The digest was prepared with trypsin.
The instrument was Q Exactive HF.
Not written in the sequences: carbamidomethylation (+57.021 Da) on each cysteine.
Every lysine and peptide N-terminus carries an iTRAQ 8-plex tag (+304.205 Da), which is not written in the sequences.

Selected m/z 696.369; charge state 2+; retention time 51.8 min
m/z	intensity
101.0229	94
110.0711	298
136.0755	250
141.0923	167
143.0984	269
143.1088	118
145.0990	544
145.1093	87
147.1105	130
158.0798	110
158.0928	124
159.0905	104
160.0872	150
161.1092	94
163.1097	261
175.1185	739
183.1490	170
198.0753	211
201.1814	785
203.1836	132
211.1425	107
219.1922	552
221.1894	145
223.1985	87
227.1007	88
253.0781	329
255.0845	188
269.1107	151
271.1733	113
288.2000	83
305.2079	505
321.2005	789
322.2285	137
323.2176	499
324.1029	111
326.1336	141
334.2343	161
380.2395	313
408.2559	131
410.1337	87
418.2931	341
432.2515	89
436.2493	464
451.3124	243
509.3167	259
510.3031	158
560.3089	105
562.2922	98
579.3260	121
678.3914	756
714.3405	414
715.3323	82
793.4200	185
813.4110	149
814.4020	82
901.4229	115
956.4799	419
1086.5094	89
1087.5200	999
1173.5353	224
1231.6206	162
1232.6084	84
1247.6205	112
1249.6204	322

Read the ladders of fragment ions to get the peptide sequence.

The 2+ precursor ion, m/z 696.369, has neutral mass 1390.723 Da.

y series | from C-terminus | start H2O + H+ (19.018):
y1 175.1185: +156.1007 = R
y2 288.2000: +113.0815 = L/I
y4 432.2515: +144.0515 = possibly G + S
y5 579.3260: +147.0745 = F
y6 678.3914: +99.0654 = V
y7 793.4200: +115.0286 = D
y8 956.4799: +163.0599 = Y
From the final y ion to the whole peptide (MH+): 435.25 = M with the terminal +304.21

Reading the b ions from the N-terminus, with a proton (1.007) as the start:
b1 436.2493: +435.2420 = M with the terminal +304.21
b3 714.3405: +278.0912 = possibly D + Y, or F + M, or M + M(+15.99)
b4 813.4110: +99.0705 = V

The steps fix MYDVF(144.0515 Da)LR, where a mass stands for residues that they leave open. Leu and Ile weigh the same, so both are written L.

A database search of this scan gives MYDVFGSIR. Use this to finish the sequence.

144.0515 = GS (calculated 144.053)
Peptide mass: 1390.722 Da (calculated).

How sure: confident, 99%
Marked peaks:
136.08,immonium Y
158.09,y1-NH3
175.12,y1
271.17,y2-NH3
288.20,y2
408.26,a1
432.25,y4
436.25,b1
562.29,y5-NH3
579.33,y5
678.39,y6
714.34,b3
793.42,y7
813.41,b4
956.48,y8
1086.51,b7-H2O